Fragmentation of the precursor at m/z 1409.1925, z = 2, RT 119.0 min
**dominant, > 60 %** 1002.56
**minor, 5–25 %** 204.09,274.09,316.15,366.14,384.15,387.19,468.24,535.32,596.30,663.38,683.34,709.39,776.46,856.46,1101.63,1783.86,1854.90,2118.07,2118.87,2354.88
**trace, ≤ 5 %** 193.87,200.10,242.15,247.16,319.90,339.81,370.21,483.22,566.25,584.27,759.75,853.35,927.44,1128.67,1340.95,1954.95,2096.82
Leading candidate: SLDAQSVYVATDSESYVPELQQLFK (very likely, 90%)
Mods: none
Formula: C126H193N29O44
Mass error: -1.8 ppm
Explained intensity: 67%
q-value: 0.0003
Protein: GDP-fucose protein O-fucosyltransferase 1 (POFUT1, Q9H488)
Location: 300-324
Protein's organism: Homo sapiens
Precursor neutral mass: 2816.370 Da
Residues whose order the peaks leave open: S1-D3, Q5-V9, T11-Y16, P18-E19, Q22-K25
What each peak is:
1002.56	y8
387.19	b4
709.39	int(PELQQL)
1854.90	y16
596.30	int(PELQQ)
663.38	y5
1783.86	y15
776.46	y6
1101.63	y9
468.24	int(PELQ)
316.15	b3
535.32	y4
683.34	b7-18
200.10	int(AQ)
584.27	b6-18
242.15	int(LQ)

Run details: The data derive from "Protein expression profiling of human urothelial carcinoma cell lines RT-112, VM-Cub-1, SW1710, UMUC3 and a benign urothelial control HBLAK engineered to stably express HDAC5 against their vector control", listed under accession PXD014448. The origin of the sample is Homo sapiens. Experimental condition: strain: HBLAK; material: cultured cells; genotype: empty vector control; health: benign urothelial; medium: CnT-Prime epithelial culture medium. The protease here was trypsin. Instrument = Q Exactive; fragmentation = HCD.